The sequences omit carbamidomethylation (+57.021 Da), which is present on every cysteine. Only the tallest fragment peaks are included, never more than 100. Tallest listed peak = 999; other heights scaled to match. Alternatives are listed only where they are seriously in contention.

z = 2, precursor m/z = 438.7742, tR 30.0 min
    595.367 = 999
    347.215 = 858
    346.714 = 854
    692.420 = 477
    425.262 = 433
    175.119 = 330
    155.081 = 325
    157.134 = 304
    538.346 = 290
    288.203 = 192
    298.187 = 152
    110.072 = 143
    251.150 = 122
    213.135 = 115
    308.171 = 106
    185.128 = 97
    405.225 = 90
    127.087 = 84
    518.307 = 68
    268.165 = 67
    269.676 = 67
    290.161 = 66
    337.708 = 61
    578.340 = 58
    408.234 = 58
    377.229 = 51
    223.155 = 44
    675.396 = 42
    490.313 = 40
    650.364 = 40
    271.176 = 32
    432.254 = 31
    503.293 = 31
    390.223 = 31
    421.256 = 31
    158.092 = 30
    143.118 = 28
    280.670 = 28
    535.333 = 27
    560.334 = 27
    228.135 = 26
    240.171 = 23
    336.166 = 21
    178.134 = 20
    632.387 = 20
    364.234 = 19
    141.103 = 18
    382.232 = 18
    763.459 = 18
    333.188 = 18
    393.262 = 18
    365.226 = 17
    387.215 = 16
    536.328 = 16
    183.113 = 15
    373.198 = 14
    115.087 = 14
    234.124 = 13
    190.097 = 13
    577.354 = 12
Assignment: LAPGLHLR
ID confidence: high
PTMs: none | Formula: C40H69N13O9 | Monoisotopic mass: 875.5341 Da | Precursor mass error: -0.3 ppm | Share of listed intensity explained: 76% | Organism: Homo sapiens
Ions assigned: 595.367 = y5, 346.714 = y6^2, 692.420 = y6, 425.262 = y3, 175.119 = y1, 155.081 = internal PG, 157.134 = a2, 538.346 = y4, 288.203 = y2, 298.187 = y5^2, 110.072 = imm H, 251.150 = internal LH, 308.171 = internal GLH, 185.128 = b2, 405.225 = internal PGLH, 127.087 = internal PG-28, 518.307 = internal PGLHL, 268.165 = internal PGL, 269.676 = y4^2, 578.340 = y5-17, 408.234 = y3-17, 223.155 = internal LH-28, 675.396 = y6-17, 271.176 = y2-17, 421.256 = internal GLHL, 158.092 = y1-17, 364.234 = internal LHL, 382.232 = y7^2, 763.459 = y7

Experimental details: The sample was prepared from Homo sapiens. Fragmentation was done with HCD.